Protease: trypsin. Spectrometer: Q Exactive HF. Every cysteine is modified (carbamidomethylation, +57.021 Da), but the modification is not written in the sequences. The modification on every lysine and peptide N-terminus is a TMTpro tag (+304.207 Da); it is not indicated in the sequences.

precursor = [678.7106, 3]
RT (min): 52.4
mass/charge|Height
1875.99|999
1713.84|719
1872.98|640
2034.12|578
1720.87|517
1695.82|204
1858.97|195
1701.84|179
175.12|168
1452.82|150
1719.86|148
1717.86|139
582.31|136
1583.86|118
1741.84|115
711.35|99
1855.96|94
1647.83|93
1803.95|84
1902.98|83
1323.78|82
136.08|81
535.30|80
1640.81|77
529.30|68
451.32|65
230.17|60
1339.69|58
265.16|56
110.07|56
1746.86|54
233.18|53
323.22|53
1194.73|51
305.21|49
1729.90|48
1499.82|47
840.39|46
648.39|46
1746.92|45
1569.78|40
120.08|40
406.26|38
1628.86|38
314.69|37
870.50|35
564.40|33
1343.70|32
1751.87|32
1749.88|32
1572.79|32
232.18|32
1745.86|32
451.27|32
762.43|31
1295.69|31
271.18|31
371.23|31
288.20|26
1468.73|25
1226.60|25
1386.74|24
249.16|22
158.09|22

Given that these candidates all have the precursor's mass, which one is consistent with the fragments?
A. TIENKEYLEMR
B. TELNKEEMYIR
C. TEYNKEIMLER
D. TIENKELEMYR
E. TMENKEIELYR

B. The counts of b and y ions that match are 10 for A, 18 for B, 5 for C, 10 for D and 5 for E.

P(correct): 99%
Fragment ions:
ion	m/z
Y immonium	136.08
y1-NH3	158.09
y1	175.12
y2-NH3	271.18
y2	288.20
tag ion	305.21
b1	406.26
y3	451.27
b2	535.30
y4	582.31
b3	648.39
y5	711.35
b4	762.43
y6	840.39
b5	1194.73
b6	1323.78
y8	1386.74
b7	1452.82
y9	1499.82
b8	1583.86
y10	1628.86
b9-NH3	1729.90
b9	1746.92
parent	2034.12